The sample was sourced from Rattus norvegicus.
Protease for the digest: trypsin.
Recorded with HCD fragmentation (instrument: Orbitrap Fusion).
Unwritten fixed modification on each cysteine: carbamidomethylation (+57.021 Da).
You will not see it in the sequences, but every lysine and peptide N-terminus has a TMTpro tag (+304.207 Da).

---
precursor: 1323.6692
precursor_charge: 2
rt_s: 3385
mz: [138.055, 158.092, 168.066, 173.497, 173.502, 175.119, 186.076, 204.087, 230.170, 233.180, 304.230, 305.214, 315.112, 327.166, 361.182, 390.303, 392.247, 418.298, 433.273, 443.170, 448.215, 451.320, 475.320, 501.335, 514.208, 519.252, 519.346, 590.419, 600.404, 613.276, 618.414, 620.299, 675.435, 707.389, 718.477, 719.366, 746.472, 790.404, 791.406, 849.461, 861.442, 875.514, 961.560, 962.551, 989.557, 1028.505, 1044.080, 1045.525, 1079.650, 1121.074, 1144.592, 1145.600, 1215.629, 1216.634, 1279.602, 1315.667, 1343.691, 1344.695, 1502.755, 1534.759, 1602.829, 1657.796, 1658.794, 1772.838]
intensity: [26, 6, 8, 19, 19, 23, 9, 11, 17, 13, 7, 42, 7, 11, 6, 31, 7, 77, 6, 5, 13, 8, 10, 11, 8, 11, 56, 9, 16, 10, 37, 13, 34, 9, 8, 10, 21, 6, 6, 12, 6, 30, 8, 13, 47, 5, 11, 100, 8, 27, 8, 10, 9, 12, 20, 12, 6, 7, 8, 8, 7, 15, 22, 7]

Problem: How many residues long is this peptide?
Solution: Number of residues: 24.

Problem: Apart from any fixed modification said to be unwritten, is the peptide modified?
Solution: No reportable modification.

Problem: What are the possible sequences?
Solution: LTVGAENPGCQAVPSAAVTASGER
Match confidence: 0.90

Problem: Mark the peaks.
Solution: 158.092 = y1-NH3, 175.119 = y1, 305.214 = cleaved tag, 315.112 = internal PGC, 327.166 = internal PSAA, 361.182 = y3, 390.303 = a1, 418.298 = b1, 443.170 = internal PGCQ, 448.215 = y4, 501.335 = b2-H2O, 514.208 = internal PGCQA, 519.252 = y5, 519.346 = b2, 590.419 = a3, 600.404 = b3-H2O, 613.276 = internal PGCQAV, 618.414 = b3, 620.299 = y6, 675.435 = b4, 718.477 = a5, 719.366 = y7, 746.472 = b5, 790.404 = y8, 861.442 = y9, 875.514 = b6, 961.560 = a7, 989.557 = b7, 1028.505 = y11-NH3, 1045.525 = y11, 1144.592 = y12, 1145.600 = y12 iso1, 1215.629 = y13, 1216.634 = y13 iso1, 1343.691 = y14, 1344.695 = y14 iso1, 1502.755 = b12, 1657.796 = y17, 1658.794 = y17 iso1

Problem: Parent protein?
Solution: Multiple PDZ domain protein (Mpdz, O55164), residues 1545 to 1568.

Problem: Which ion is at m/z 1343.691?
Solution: The m/z 1343.691 peak is y14, meaning the last 14 residues (QAVPSAAVTASGER), charge 1+.

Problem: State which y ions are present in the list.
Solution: y1, y3, y4, y5, y6, y7, y8, y9, y11, y12, y13, y14 and y17.